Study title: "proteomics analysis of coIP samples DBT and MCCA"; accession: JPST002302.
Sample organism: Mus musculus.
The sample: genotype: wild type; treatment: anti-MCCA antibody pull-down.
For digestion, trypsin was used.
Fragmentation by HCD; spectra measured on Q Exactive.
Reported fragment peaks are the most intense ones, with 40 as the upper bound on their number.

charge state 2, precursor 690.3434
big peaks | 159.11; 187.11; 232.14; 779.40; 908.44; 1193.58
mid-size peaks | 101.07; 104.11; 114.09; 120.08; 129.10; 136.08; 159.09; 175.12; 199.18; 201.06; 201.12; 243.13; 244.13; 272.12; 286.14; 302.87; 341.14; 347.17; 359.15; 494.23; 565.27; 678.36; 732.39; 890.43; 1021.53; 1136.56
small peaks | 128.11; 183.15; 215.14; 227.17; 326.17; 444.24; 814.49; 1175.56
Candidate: SVGDLETLAFDGR (0.99)
Modified residues: none
Formula: C59H94N16O22
Monoisotopic mass: 1378.6729 Da
Precursor error: -0.4 ppm
Intensity explained: 82%
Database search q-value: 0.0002
Protein: Agrin (Agrn, A2ASQ1)
Position in protein: 1746-1758
Neutral mass: 1378.672 Da
Assignments: {"120.08": "immonium F", "159.11": "a2", "175.12": "y1", "187.11": "b2", "215.14": "int. TL", "232.14": "y2", "243.13": "int. LE", "244.13": "b3", "272.12": "int. VGD", "286.14": "int. GDL", "341.14": "b4-H2O", "347.17": "y3", "359.15": "b4", "494.23": "y4", "565.27": "y5", "678.36": "y6", "779.40": "y7", "890.43": "y8-H2O", "908.44": "y8", "1021.53": "y9", "1136.56": "y10", "1175.56": "y11-H2O", "1193.58": "y11"}